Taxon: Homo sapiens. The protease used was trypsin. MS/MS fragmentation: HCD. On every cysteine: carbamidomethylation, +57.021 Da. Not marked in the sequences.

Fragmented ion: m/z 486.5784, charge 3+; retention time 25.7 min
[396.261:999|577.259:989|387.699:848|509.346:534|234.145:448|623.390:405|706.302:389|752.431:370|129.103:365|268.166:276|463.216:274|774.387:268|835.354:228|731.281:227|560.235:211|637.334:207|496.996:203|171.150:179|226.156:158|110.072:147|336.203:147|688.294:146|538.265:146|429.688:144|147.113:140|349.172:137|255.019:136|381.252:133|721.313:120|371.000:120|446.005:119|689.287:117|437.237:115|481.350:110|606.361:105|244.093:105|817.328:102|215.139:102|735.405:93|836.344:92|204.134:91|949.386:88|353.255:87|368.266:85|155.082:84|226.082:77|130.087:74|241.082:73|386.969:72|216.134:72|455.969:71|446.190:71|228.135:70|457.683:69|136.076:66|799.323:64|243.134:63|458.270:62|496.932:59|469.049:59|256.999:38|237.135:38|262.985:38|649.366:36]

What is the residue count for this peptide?
Length: 13 residues.

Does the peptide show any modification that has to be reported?
No, none to report.

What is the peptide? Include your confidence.
KPGIINEENNDSK
Assignment confidence: 99%
Close rivals: -

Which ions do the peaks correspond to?
129.103: y1-H2O
130.087: y1-NH3
147.113: y1
155.082: PG internal
216.134: y2-H2O
226.082: NE-H2O internal
226.156: b2
228.135: IN internal
234.145: y2
244.093: NE internal
268.166: PGI internal
349.172: y3
368.266: a4
381.252: PGII internal
396.261: b4
446.190: y4-NH3
463.216: y4
481.350: a5
509.346: b5
560.235: y5-NH3
577.259: y5
606.361: b6-NH3
623.390: b6
688.294: y6-H2O
706.302: y6
735.405: b7-NH3
752.431: b7
817.328: y7-H2O
949.386: y8